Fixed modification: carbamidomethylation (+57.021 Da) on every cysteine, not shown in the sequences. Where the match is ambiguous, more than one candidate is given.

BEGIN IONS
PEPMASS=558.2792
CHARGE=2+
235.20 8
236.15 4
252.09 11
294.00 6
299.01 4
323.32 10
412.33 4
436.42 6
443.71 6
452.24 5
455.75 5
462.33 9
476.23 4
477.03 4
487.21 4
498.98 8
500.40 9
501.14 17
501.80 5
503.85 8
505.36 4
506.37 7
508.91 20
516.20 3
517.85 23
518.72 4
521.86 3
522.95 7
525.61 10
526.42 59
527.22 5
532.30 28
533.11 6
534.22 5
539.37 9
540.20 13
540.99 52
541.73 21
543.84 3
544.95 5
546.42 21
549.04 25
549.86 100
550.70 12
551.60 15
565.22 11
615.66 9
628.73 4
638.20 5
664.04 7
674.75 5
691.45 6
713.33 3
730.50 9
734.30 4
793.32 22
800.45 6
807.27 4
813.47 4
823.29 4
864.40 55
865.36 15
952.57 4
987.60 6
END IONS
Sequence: NHAEVSLAM(+15.99)K
How sure: 99%
PTMs: oxidation on M9 | Monoisotopic mass: 1114.5441 Da | Precursor mass error: -0.2 ppm | Explained intensity: 22% | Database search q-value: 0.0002 | Protein: oligopeptidase A (KP509_12G069900, A0A8T2TK49) | Organism: Ceratopteris richardii | Measured neutral mass: 1114.544 Da
Fragment ions: 235.20 is b(2)-NH3; 252.09 is b(2); 294.00 is y(2); 323.32 is b(3); 452.24 is b(4); 501.14 is y(9)^2; 565.22 is y(5); 638.20 is b(6); 734.30 is b(7)-NH3; 793.32 is y(7); 864.40 is y(8); 865.36 is y(8) M+1

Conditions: Sample species: Ceratopteris richardii. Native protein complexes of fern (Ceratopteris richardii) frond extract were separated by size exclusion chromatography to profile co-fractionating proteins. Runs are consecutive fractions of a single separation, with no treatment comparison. Digested with trypsin. The mass spectrometer used for acquisition was Orbitrap Fusion. Expect fragment mass errors of up to 0.5 m/z.